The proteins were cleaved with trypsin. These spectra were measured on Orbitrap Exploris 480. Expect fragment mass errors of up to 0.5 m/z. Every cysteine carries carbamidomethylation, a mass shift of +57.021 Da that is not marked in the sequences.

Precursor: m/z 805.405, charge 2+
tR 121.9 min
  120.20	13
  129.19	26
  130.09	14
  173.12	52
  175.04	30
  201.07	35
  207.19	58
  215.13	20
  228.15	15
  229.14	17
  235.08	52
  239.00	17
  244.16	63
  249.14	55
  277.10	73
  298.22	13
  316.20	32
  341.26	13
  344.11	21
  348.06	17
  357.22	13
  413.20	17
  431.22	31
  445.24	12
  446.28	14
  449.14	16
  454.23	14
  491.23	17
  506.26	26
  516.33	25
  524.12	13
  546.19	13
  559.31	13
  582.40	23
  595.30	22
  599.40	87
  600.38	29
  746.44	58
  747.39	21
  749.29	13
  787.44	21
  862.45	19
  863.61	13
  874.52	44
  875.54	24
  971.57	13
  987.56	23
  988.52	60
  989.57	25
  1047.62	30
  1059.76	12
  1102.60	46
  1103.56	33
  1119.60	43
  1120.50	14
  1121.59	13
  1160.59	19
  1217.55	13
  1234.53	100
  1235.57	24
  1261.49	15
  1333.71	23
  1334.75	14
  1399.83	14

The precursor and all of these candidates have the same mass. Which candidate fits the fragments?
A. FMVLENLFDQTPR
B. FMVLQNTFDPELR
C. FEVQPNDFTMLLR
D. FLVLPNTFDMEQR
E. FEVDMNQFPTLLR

The peptide is FEVDMNQFPTLLR (E).

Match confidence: high
Ions assigned: 175.04 (y1 +R); 599.40 (y5); 746.44 (y6 +F); 874.52 (y7 +Q); 988.52 (y8 +N); 1119.60 (y9 +M); 1234.53 (y10 +D); 1333.71 (y11 +V); 277.10 (b2 +FE); 491.23 (b4 +VD); 582.40 (y5-NH3); 1102.60 (y9-NH3); 1217.55 (y10-NH3); 249.14 (a2); 348.06 (a3); 600.38 (y5 isotope); 747.39 (y6 isotope); 875.54 (y7 isotope); 989.57 (y8 isotope); 1103.56 (y9-NH3 isotope); 1120.50 (y9 isotope); 1235.57 (y10 isotope); 1334.75 (y11 isotope)